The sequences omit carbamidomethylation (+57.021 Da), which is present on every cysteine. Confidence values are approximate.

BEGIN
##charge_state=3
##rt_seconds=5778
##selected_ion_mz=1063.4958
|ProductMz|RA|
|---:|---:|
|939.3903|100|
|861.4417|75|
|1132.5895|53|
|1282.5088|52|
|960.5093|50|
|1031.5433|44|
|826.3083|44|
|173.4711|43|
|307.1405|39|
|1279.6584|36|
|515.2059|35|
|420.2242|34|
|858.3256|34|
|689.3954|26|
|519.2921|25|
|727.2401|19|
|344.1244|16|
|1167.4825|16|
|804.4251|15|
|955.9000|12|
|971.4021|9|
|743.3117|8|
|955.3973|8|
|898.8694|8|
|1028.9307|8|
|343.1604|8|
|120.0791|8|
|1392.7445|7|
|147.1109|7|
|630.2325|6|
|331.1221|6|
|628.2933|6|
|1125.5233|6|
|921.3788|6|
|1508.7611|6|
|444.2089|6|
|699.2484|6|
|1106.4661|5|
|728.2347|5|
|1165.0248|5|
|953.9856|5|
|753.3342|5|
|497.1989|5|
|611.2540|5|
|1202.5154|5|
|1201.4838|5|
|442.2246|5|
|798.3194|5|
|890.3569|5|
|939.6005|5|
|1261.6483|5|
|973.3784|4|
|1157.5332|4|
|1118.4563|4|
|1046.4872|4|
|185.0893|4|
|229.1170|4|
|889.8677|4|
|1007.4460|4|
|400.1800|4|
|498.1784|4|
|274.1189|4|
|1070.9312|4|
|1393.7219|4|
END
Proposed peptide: DADCQHVLPMDPSTNDLFTAVGDGIVLCK (99%)
Mods: only the fixed ones | Elemental formula: C135H214N36O47S3 | Monoisotopic mass: 3187.4624 Da | Mass error: +1.0 ppm | Matched intensity: 78% | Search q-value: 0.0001
Assigned peaks:
immonium F 120.0791
y1 147.1109
int(PS) 185.0893
int(DL) 229.1170
int(LC) 274.1189
y2 307.1405
int(TND) 331.1221
int(NDL) 343.1604
int(PMD) 344.1244
int(PSTN) 400.1800
y3 420.2242
int(PSTND) 515.2059
y4 519.2921
y6 689.3954
a6 699.2484
b6 727.2401
y7 804.4251
b7 826.3083
y8 861.4417
b8-H2O 921.3788
b8 939.3903
b17(2+) 955.3973
b17(2+)+i 955.9000
y9 960.5093
b18(2+) 1028.9307
y10 1031.5433
b20-NH3(2+) 1106.4661
y21(2+) 1125.5233
y11 1132.5895
b10 1167.4825
y12-H2O 1261.6483
y12 1279.6584
b11 1282.5088
y13 1392.7445

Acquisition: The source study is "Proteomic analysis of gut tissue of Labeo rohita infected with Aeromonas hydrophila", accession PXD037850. Sample source (organism): Labeo rohita. Recorded for this sample: material: intestine tissue; treatment: vehicle (PBS injection); time: 48 hours post infection. Peptides were produced with trypsin as the protease. The instrument in this experiment was Orbitrap Fusion; ions were fragmented by HCD.